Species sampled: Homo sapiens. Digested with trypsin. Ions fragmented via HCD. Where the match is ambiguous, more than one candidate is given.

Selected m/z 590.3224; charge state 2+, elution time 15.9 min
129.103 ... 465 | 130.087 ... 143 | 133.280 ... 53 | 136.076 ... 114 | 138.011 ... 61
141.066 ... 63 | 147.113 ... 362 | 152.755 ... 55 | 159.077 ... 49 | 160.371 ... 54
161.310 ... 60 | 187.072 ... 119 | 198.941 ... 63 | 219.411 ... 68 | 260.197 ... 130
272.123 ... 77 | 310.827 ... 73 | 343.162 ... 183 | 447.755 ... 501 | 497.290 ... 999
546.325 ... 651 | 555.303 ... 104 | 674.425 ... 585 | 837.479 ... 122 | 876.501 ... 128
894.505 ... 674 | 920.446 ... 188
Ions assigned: y(1)-18 (129.103); y(1)-17 (130.087); imm. Y (136.076); y(1) (147.113); a(2) (159.077); b(2) (187.072); y(2) (260.197); internal DVG (272.123); b(4) (343.162); y(8)^2 (447.755); y(9)^2 (497.290); y(5) (546.325); y(6) (674.425); y(7) (837.479); y(8)-18 (876.501); y(8) (894.505); b(9) (920.446)
Possible identities: {"ADVGYKGTQLK": "firm, 99%"}
PTMs: none | Chemical formula: C52H86N14O17 | Share of listed intensity explained: 89% | From protein: Glycosaminoglycan xylosylkinase (FAM20B, O75063) | Protein positions: 99-109 | Species: Homo sapiens | Neutral mass: 1178.630 Da | Order taken from the database: A1-D2, G7-Q9